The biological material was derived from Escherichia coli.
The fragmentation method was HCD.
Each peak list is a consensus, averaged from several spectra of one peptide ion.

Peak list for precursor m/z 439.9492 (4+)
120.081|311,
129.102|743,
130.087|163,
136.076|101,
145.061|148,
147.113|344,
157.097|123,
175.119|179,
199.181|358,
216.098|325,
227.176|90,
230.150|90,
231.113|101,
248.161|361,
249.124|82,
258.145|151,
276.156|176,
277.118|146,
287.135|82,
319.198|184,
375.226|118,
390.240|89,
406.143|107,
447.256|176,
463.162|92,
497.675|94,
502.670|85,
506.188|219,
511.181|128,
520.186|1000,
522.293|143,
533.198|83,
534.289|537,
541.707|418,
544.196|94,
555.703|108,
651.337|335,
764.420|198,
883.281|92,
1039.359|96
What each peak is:
129.102	a2
534.289	y6
248.161	y2
147.113	y1
216.098	int SGA
319.198	y3
447.256	y5
130.087	y1-NH3
258.145	int ISG
157.097	b2
230.150	y2-H2O
287.135	int SGAA
Candidate peptides:
* GVGEDISDGGNAISGAATK, carrying a potassium ion in place of a proton (+37.956 Da) at an undetermined site, probability 0.90
From protein: Entericidin B (ecnB, P0ADB7)